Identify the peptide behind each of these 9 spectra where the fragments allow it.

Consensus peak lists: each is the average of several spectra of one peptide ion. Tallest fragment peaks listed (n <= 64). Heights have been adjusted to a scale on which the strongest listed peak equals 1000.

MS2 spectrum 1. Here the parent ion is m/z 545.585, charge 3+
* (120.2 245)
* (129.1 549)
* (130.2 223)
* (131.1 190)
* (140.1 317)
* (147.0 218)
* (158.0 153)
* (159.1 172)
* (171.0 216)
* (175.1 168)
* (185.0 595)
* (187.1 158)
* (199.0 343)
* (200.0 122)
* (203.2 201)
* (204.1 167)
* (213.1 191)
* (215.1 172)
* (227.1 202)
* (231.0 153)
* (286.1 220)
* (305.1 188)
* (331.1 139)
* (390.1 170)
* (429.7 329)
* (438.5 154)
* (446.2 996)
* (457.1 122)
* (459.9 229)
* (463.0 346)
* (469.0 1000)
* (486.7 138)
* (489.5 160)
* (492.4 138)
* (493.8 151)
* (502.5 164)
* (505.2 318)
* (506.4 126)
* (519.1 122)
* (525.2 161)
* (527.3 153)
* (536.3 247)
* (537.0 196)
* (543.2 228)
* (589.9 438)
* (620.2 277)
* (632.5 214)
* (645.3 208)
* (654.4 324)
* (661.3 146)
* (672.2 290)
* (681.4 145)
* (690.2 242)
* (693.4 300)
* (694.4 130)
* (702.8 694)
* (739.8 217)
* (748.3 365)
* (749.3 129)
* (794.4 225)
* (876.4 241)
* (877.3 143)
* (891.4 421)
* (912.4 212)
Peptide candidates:
* ETPETEEAKDAETGK [very strong, 99%]
Modifications: none; Residues the ladder does not order: E1-T2, T5-A8, A11-E12, T13-G14
Fragment ions:
ion	m/z
y1	147.0
y3	305.1
y5	505.2
y6	620.2
y7	748.3
y11²⁺	589.9
y12²⁺	654.4
y13²⁺	702.8
y13³⁺	469.0
b2	231.0
b4	457.1
y1-H2O	129.1
b2-H2O	213.1
y7 iso1	749.3

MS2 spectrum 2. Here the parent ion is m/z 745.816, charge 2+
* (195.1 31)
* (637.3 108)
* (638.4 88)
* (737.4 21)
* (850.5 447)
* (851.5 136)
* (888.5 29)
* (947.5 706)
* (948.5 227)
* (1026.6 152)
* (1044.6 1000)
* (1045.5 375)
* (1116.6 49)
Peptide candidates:
* DMEAPPGGVDDMTR [strong, 90%]
Modifications: none; Residues the ladder does not order: D1-A4, G7-V9, D10-R14
Fragment ions:
ion	m/z
y5	637.3
y8	850.5
y9	947.5
y10	1044.6
y10-H2O	1026.6
y8 iso1	851.5
y9 iso1	948.5
y10 iso1	1045.5

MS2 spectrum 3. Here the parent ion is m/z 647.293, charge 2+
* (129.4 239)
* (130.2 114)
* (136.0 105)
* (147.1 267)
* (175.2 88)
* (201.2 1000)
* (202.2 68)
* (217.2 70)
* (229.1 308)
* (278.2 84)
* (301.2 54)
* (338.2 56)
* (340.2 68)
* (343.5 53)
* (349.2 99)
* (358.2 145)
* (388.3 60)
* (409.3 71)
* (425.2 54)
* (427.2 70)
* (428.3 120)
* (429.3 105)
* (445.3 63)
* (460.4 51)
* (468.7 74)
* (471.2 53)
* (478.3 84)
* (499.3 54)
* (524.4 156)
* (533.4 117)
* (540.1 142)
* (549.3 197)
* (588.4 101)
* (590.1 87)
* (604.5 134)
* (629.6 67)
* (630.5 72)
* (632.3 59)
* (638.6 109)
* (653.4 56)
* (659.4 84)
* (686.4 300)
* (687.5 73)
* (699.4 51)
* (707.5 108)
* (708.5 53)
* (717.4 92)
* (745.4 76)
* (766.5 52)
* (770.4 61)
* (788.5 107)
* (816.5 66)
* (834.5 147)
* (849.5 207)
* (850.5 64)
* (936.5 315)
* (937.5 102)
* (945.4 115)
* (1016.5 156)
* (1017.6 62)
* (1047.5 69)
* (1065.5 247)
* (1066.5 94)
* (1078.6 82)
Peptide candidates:
* DLESYHAEAMK [very strong, 99%]
Modifications: none; Residues the ladder does not order: none
Fragment ions:
ion	m/z
y1	147.1
y2	278.2
y3	349.2
y4	478.3
y5	549.3
y6	686.4
y7	849.5
y7²⁺	425.2
y8	936.5
y8²⁺	468.7
y9	1065.5
y9²⁺	533.4
y10²⁺	590.1
b2	229.1
b3	358.2
b4	445.3
b6	745.4
b7	816.5
b8	945.4
b9	1016.5
y9-H2O	1047.5
b3-H2O	340.2
b4-H2O	427.2
b4-NH3	428.3
a2	201.2
a6	717.4
parent-H2O²⁺	638.6
Y immonium	136.0
y6 iso1	687.5
y7 iso1	850.5
y8 iso1	937.5
b9 iso1	1017.6
y9 iso1	1066.5

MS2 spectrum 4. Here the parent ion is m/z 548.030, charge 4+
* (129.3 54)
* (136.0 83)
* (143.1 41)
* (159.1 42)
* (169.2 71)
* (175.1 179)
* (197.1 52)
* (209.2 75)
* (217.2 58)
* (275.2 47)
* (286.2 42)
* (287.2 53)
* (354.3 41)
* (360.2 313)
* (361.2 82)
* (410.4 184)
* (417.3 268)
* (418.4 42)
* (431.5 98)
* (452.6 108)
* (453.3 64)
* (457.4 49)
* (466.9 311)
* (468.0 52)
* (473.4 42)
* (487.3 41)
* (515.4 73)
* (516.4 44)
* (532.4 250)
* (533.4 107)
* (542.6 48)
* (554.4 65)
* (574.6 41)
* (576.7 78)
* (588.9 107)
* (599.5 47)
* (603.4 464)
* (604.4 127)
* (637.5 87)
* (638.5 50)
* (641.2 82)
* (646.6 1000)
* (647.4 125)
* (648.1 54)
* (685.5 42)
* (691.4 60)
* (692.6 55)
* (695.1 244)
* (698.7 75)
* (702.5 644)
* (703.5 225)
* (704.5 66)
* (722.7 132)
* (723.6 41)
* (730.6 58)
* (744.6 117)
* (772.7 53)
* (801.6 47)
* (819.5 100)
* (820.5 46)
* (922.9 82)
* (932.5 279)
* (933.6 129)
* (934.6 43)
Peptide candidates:
* AHAHHHQIPFDPVVADIER [very strong, 99%]
Modifications: none; Residues the ladder does not order: A1-H5, P9-F10, I17-E18
Fragment ions:
ion	m/z
y1	175.1
y3	417.3
y4	532.4
y5	603.4
y6	702.5
y7	801.6
b5	554.4
b6	691.4
b7	819.5
b7²⁺	410.4
b8	932.5
b8²⁺	466.9
b10²⁺	588.9
b11²⁺	646.6
b11³⁺	431.5
b12²⁺	695.1
b13²⁺	744.6
y2-H2O	286.2
b11-H2O²⁺ or y16³⁺	637.5
y3 iso1	418.4
y4 iso1	533.4
y5 iso1	604.4
y6 iso1	703.5
b8 iso1	933.6

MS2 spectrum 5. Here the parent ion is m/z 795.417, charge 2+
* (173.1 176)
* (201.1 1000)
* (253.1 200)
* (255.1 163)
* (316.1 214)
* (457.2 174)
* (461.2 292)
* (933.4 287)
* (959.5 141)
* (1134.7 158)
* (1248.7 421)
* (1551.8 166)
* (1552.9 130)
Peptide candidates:
* DLLDSLLLESTENK [weak, 60%]
Fragment ions:
ion	m/z
y8	933.4
y11	1248.7
b4	457.2
a2	201.1

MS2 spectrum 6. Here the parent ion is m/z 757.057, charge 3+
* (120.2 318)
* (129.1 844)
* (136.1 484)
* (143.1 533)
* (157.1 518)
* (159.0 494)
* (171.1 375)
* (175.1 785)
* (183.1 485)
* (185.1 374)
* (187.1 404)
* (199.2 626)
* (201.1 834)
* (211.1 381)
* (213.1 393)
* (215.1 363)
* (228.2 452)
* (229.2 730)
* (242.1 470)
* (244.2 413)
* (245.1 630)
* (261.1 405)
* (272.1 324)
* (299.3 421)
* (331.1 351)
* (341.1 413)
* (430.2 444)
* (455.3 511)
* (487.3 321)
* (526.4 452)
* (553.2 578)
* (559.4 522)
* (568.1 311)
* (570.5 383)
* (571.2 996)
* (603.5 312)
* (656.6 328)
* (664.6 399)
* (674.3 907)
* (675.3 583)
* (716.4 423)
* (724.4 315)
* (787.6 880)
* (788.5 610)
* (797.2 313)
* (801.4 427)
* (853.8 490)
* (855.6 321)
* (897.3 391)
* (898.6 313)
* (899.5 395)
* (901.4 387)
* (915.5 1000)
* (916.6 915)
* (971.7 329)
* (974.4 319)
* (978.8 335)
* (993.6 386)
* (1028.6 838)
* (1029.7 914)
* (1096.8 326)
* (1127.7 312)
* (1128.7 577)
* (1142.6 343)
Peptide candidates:
* EVEDLEAGGIQ(deam)VIQIDEAALR [strong, 85%]
* EVEDLEAGGIQVIQ(deam)IDEAALR [very weak, 10%]
The fragments leave the site open.
Modifications: deamidation on Q11; Residues the ladder does not order: E1-V2, E3-Q11, A18-L20
Fragment ions, assuming the first:
ion	m/z
y1	175.1
y4	430.2
y5	559.4
y6	674.3
y7	787.6
y8	915.5
y9	1028.6
y10	1127.7
b2	229.2
y1-H2O	157.1
a2	201.1

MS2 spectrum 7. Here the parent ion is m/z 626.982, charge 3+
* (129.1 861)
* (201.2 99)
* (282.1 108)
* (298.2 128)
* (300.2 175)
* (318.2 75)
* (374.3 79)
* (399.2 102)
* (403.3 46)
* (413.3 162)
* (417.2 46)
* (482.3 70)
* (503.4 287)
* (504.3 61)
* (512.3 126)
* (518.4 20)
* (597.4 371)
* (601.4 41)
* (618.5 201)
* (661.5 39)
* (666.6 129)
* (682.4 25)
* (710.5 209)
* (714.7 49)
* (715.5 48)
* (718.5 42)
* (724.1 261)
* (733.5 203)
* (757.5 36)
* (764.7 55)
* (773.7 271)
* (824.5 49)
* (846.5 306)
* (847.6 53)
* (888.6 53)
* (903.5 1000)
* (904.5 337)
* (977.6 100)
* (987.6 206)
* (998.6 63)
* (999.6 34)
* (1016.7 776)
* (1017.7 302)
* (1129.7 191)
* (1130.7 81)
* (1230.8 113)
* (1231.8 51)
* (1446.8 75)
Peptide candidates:
* AMMVDTTILGLDDERAK [very strong, 99%]
Modifications: none; Residues the ladder does not order: A1-M3, R15-K17
Fragment ions:
ion	m/z
y3	374.3
y4	503.4
y5	618.5
y6	733.5
y7	846.5
y8	903.5
y9	1016.7
y10	1129.7
y11	1230.8
y12²⁺	666.6
y13	1446.8
y13²⁺	724.1
y14²⁺	773.7
y1-H2O	129.1
y2-NH3	201.2
y5-NH3	601.4
y9-H2O	998.6
y14-H2O²⁺	764.7
y16-H2O³⁺	597.4
y4 iso1	504.3
y7 iso1	847.6
y9 iso1	1017.7
y10 iso1	1130.7
y11 iso1	1231.8

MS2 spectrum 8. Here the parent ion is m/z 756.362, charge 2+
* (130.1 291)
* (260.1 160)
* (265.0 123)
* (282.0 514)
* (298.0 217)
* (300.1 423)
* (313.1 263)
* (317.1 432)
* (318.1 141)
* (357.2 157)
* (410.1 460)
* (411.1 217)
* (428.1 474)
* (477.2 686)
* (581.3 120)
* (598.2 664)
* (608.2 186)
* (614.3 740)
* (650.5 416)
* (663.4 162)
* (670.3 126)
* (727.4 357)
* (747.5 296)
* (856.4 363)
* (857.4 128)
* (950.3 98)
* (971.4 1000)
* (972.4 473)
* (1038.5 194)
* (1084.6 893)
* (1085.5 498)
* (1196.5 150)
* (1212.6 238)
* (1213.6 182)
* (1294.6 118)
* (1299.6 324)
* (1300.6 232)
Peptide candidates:
* DPSQLDELHC(cam)VAK [very strong, 99%]
Modifications: carbamidomethylation on C10; Residues the ladder does not order: D1-P2, A12-K13
Fragment ions:
ion	m/z
y3	317.1
y4	477.2
y5	614.3
y6	727.4
y7	856.4
y8	971.4
y9	1084.6
y10	1212.6
y11	1299.6
y11²⁺	650.5
b3	300.1
b4	428.1
b10²⁺	598.2
b11	1294.6
y1-NH3	130.1
b3-H2O	282.0
b4-H2O	410.1
parent-H2O²⁺	747.5
y7 iso1	857.4
y8 iso1	972.4
y9 iso1	1085.5
y10 iso1	1213.6
y11 iso1	1300.6

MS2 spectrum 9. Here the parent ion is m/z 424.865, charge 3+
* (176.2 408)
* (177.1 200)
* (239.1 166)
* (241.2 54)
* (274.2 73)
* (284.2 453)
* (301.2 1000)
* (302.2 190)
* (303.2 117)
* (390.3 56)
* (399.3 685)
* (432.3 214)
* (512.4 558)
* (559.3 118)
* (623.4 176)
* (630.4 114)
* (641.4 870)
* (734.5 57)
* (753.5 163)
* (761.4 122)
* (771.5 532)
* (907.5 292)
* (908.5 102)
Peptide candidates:
* AMYHEELSHR [strong, 90%]
Modifications: none; Residues the ladder does not order: A1-Y3, H4-E5, S8-R10
Fragment ions:
ion	m/z
y3	399.3
y4	512.4
y5	641.4
y7	907.5
b6	761.4
y5-H2O	623.4
y6-NH3	753.5
y7 iso1	908.5

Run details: The sample was sourced from Zea mays. The data were collected using HCD fragmentation. The fragment scans are low resolution (about ±0.5 m/z).